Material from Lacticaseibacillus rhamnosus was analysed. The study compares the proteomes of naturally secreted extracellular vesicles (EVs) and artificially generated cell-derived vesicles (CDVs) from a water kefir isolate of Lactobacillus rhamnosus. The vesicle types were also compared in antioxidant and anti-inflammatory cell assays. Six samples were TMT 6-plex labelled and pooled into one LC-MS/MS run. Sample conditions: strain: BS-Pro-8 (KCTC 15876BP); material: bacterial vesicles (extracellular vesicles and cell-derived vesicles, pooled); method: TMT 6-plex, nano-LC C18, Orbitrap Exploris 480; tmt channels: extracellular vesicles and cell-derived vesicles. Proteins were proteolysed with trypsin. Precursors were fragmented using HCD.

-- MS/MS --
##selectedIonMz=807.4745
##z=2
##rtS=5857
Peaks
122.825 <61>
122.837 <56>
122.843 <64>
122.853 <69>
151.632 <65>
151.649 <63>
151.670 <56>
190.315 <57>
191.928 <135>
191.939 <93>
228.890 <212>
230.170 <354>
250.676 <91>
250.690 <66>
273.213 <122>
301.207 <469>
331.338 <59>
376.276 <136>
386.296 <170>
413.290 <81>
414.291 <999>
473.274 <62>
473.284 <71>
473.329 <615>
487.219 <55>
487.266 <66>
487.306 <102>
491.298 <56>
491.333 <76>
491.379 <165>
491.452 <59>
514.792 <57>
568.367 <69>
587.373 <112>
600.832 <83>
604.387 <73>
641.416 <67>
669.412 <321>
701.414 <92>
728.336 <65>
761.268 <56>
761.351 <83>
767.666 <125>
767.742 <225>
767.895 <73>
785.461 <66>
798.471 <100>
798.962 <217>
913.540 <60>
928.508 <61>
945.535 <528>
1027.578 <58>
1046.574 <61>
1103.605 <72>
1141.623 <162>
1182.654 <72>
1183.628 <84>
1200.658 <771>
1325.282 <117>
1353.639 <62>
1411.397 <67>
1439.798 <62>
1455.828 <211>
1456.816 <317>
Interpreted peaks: 376.276 -> y1, 473.329 -> y2, 587.373 -> y3, 701.414 -> y4, 945.535 -> y6, 473.274 -> y6(2+), 1103.605 -> y8, 1200.658 -> y9, 600.832 -> y9(2+), 301.207 -> b1, 414.291 -> b2, 568.367 -> b4, 669.412 -> b5, 913.540 -> b7, 1027.578 -> b8, 1141.623 -> b9, 928.508 -> y6-NH3, 514.792 -> y7-H2O(2+), 1182.654 -> y9-H2O, 1183.628 -> y9-NH3, 273.213 -> a1, 386.296 -> a2, 641.416 -> a5, 798.471 -> p-H2O(2+), 798.962 -> p-NH3(2+), 230.170 -> cleaved tag
Top candidate: [+229.1629]-ALPGTPFNNPK[+229.1629]
How sure: 0.99
PTMs: a TMT 6/10/11-plex tag on the N-terminus and a TMT 6/10/11-plex tag on K11
Precursor mass error: +0.1 ppm
Intensity explained: 63%
Precursor neutral mass: 1612.934 Da